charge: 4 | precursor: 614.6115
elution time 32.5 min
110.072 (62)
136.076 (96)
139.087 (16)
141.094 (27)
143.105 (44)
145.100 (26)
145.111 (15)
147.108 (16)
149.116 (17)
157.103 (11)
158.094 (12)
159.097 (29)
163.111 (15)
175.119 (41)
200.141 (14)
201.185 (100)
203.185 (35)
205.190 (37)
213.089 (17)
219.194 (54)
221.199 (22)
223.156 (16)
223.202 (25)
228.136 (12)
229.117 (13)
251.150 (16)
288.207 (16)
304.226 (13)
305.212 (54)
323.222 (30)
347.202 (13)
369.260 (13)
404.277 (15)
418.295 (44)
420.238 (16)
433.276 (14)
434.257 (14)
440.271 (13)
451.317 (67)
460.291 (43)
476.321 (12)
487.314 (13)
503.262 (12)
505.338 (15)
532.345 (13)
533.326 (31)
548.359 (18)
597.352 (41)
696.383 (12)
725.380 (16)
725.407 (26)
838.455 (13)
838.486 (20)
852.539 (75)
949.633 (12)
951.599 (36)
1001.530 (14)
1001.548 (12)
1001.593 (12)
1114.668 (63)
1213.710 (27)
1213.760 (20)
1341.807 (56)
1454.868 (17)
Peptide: (itraq8)-K(itraq8)DVYVQLYLQHLTAR - 99%
Modified residues: an iTRAQ 8-plex tag on the N-terminus and an iTRAQ 8-plex tag on K1; Formula: C99[13C]14H183N29[15N]2O29; Monoisotopic mass: 2454.4208 Da; Share of listed intensity explained: 40%; Precursor neutral mass: 2454.417 Da; Order taken from the database: T13-A14
Fragment annotation: 136.08 is immonium Y | 852.54 is b2 | 1114.67 is b4 | 110.07 is immonium H | 1341.81 is b6 | 305.21 is tag ion | 460.29 is y4 | 597.35 is y5 | 175.12 is y1 | 951.60 is b3 | 725.41 is y6 | 1213.76 is b5 | 838.49 is y7 | 1454.87 is b7 | 369.26 is b1^2 | 347.20 is y3 | 158.09 is y1-17 | 1001.55 is y8

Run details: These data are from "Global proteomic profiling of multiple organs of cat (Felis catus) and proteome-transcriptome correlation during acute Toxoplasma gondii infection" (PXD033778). Biological source: Felis catus. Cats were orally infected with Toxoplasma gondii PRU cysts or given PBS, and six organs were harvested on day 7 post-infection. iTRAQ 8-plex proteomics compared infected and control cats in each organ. The sample: time: 7 days post-infection. Digest: trypsin. The peptides were measured on TripleTOF 5600.